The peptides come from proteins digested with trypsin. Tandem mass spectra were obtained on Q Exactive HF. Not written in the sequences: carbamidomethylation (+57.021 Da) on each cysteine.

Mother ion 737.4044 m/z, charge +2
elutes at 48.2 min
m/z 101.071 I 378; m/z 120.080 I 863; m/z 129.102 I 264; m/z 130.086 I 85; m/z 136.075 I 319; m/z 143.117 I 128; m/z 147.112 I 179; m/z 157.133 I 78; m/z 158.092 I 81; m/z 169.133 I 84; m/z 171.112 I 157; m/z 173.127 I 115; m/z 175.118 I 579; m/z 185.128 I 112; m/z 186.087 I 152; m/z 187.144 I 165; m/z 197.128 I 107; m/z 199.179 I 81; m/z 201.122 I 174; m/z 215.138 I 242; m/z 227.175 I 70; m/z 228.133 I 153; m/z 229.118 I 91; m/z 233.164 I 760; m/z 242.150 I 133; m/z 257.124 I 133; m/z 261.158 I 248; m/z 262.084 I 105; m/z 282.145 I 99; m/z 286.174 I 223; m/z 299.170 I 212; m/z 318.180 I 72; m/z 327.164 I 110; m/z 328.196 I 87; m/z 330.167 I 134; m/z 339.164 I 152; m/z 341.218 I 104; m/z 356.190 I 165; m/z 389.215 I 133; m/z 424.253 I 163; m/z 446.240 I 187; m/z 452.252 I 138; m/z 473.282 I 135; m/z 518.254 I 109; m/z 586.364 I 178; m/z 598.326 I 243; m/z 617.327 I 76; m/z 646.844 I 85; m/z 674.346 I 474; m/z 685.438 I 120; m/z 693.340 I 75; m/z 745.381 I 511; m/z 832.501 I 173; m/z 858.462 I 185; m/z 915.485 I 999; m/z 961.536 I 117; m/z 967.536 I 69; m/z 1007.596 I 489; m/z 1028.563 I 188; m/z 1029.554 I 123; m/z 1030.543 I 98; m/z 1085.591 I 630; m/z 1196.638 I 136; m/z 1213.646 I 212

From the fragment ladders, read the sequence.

The precursor m/z of 737.4044 at charge 2+ translates to a neutral mass of 1472.794 Da.

The y ions, taken from the C-terminus, build up from water plus a proton (19.018):
y1 175.118: +156.100 = R
y ion 518.254: +343.136 = an unresolved gap
y ion 617.327: +99.073 = V
y ion 674.346: +57.019 = G
y ion 745.381: +71.035 = A
y ion 858.462: +113.081 = L/I
y ion 915.485: +57.023 = G
y ion 1028.563: +113.078 = L/I
y ion 1213.646: +185.083 = a gap consistent with A + N, or G + Q
Between the last y ion and the whole peptide (MH+): 260.16 = a gap consistent with F + L/I

b series | from N-terminus | start H+ (1.007):
b2 261.158: +260.151 = a gap consistent with F + L/I
b3 389.215: +128.057 = Q
b4 446.240: +57.025 = G
b ion 1085.591: +639.351 = an unresolved gap
Going from the last b ion to the whole peptide (MH+ minus water): 370.20 = an unresolved gap

Given the precursor mass, the b ion at 1085.591 and the y ion at 518.254 break bonds that are 129.04 apart: E
Given the precursor mass, the b ion at 1085.591 and the y ion at 175.118 break bonds that are 214.10 apart: a gap consistent with D + V

These singly charged ions give only part of the sequence: [gap 260.151]QGLGLAGVE[gap 214.10]R. Read L as L or I.

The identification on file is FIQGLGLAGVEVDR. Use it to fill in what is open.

The gap of 260.151 is FI, calculated 260.152.
The gap of 214.10 is VD, calculated 214.095.
Calculated mass 1472.799 Da; observed 1472.794 Da.

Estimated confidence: secure
Ion assignments: 101.071 immonium Q, 120.080 immonium F, 143.117 internal GL-CO, 157.133 internal LA-CO, 158.092 y1-NH3, 171.112 internal GL, 175.118 y1, 185.128 internal LA, 186.087 internal QG, 201.122 internal VE-CO, 228.133 internal GLG, 229.118 internal VE, 233.164 a2, 242.150 internal IQ, 261.158 b2, 299.170 internal IQG, 341.218 internal GLGL, 356.190 internal QGLG, 389.215 b3, 446.240 b4, 518.254 y4, 598.326 b6-H2O, 617.327 y5, 674.346 y6, 745.381 y7, 858.462 y8, 915.485 y9, 1028.563 y10, 1085.591 b11, 1213.646 y12